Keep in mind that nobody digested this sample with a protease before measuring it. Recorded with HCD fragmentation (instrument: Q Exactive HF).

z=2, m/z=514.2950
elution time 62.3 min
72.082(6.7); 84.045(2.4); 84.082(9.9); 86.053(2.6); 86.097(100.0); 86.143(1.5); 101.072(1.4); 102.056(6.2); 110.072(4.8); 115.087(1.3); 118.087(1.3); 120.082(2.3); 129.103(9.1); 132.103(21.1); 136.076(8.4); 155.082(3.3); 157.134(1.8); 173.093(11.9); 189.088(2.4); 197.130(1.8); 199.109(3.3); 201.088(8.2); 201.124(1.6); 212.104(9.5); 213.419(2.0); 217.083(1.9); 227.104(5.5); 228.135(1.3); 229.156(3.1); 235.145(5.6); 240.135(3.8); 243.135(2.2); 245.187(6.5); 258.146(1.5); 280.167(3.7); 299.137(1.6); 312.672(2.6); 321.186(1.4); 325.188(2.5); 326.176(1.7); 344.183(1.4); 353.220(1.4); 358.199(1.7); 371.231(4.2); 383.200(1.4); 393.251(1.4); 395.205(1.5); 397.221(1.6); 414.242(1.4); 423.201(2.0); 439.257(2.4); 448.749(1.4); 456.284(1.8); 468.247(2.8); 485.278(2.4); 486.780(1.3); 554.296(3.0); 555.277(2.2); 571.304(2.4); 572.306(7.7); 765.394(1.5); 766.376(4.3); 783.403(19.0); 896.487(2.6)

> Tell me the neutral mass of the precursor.
Using (m/z − 1.00728) × 2, the mass is 1026.575 Da.

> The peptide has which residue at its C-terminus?
Leucine or isoleucine, symbol L/I.

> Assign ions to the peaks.
- 132.103: y(1)
- 245.187: y(2)
- 456.284: y(4)
- 258.146: b(2)
- 371.231: b(3)
- 485.278: b(4)
- 572.306: b(5)
- 783.403: b(7)
- 896.487: b(8)
- 448.749: b(8)^2
- 439.257: y(4)-17
- 240.135: b(2)-18
- 353.220: b(3)-18
- 468.247: b(4)-17
- 554.296: b(5)-18
- 555.277: b(5)-17
- 326.176: b(6)-18^2
- 765.394: b(7)-18
- 766.376: b(7)-17
- 383.200: b(7)-18^2
- 212.104: int(PN)
- 228.135: int(IN)
- 243.135: int(EI)
- 299.137: int(NSP)
- 325.188: int(PNL)
- 84.045: immonium E-18
- 84.082: immonium K-17
- 86.097: immonium L/I
- 102.056: immonium E

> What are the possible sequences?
{"KEINSPNLL": "99%"}

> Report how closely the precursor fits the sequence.
Expected m/z 514.2928; deviation +4.4 ppm.

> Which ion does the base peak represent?
The peak at m/z 86.097 comes from immonium L/I, that is, the immonium ion of leucine or isoleucine.